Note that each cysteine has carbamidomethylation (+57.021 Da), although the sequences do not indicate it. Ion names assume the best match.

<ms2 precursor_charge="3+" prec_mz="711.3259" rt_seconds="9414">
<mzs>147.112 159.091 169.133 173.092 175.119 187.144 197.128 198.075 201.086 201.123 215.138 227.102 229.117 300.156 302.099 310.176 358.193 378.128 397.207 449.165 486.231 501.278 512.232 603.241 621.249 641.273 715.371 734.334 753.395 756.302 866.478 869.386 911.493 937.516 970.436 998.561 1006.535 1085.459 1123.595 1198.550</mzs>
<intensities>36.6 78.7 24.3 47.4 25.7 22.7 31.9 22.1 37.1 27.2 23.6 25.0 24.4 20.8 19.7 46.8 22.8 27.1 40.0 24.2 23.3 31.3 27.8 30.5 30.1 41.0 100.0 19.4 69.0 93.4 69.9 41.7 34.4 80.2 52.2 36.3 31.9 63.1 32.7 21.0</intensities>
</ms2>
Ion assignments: 147.11 y(1); 310.18 y(2); 397.21 y(3); 512.23 y(4); 641.27 y(5); 756.30 y(6); 869.39 y(7); 970.44 y(8); 1085.46 y(9); 1198.55 y(10); 173.09 b(2); 621.25 b(6); 734.33 b(7); 603.24 b(6)-H2O; 300.16 int. DAI; 302.10 int. DDA; 378.13 int. FDD; 449.17 int. AFDD
Proposed peptides:
- TAFDDAIAELDTLN[Deamidated]EDSYK (0.99)
Elemental formula: C92H138N20O38
Precursor mass error: +3.6 ppm
Bonds covered: 13 of 18
Protein's organism: Mus musculus
Residues whose order the peaks leave open: T1-A2, F3-A6, A8-E9

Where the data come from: The sample material stems from Mus musculus. Peptides were produced with trypsin as the protease. Acquisition details: instrument Q Exactive Plus, fragmentation HCD.